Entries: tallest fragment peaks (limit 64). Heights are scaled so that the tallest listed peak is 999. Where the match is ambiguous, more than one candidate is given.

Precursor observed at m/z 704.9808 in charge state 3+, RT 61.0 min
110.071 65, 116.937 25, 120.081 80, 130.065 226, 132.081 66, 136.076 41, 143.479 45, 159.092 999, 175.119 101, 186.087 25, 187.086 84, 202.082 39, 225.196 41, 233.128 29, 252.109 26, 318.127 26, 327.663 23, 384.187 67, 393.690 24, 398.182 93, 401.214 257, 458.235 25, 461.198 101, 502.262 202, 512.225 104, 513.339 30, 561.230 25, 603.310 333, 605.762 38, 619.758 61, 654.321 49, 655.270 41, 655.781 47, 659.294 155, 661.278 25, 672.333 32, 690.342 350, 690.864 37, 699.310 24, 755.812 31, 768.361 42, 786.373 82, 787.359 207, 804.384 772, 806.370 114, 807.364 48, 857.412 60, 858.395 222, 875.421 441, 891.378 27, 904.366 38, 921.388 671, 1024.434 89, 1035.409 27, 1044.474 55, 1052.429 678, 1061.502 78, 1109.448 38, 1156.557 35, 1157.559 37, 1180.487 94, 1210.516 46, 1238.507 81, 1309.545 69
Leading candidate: [+26.0157]-SFHNFFDMWANSTTPER
Match confidence: speculative
Observed mass: 2111.921 Da
Assignments:
110.071	imm(H)
120.081	imm(F)
159.092	imm(W)
175.119	y1
186.087	int AN
202.082	int NS
233.128	a2
252.109	int HN
318.127	int MW
384.187	y3-NH3
393.690	y7-H2O 2+
398.182	b3
401.214	y3
461.198	b7 2+
502.262	y4
512.225	b4
603.310	y5
619.758	b9 2+
655.270	b10 2+
659.294	b5
672.333	y6-H2O
690.342	y6
699.310	p-NH3 3+
755.812	b12 2+
786.373	y7-H2O
787.359	y7-NH3
804.384	y7
857.412	y8-H2O
858.395	y8-NH3
875.421	y8
904.366	b7-NH3
921.388	b7
1024.434	a8
1035.409	b8-NH3
1044.474	y9-NH3
1052.429	b8
1061.502	y9
1210.516	a9
1238.507	b9
1309.545	b10

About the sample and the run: The sample originates from Caenorhabditis elegans. Sample details: treatment: BS3 cross-linking; dose: 0.5 mM BS3; extract: in-gel trypsin digest of cross-linked bands. The protease here was trypsin. Recorded on Orbitrap Ascend.